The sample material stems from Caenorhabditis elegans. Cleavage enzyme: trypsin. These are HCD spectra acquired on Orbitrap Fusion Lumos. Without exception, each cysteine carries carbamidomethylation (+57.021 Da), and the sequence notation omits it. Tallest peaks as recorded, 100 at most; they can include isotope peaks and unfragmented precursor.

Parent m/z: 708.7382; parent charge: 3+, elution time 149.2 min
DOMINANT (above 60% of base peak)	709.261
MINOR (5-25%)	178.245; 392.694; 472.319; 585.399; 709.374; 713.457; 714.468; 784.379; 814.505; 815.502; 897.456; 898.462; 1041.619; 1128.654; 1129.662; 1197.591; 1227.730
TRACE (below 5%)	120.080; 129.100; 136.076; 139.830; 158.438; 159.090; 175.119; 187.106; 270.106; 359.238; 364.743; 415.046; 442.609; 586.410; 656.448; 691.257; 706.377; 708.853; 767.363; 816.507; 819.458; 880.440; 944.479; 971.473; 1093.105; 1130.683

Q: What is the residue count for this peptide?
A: Residue count: 21.

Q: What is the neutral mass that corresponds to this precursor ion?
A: The value is 2123.193 Da, the product of (m/z − 1.00728) and 3.

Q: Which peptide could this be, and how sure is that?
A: KEDPINSIVSGGLTGALLAIR
Conf.: 0.99

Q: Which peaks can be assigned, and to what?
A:
175.119  y1
187.106  int VS
359.238  y3
392.694  b7²⁺
472.319  y4
585.399  y5
656.448  y6
706.377  b14²⁺
713.457  y7
767.363  b7-NH3
784.379  b7
814.505  y8
815.502  y8 iso1
816.507  y8 iso2
880.440  b8-NH3
897.456  b8
898.462  b8 iso1
1041.619  y11
1128.654  y12
1129.662  y12 iso1
1197.591  b12
1227.730  y13

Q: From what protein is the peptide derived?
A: Probable mitochondrial import inner membrane translocase subunit tim-17B.1 (timm-17B.1, O44477), residues 84 to 104.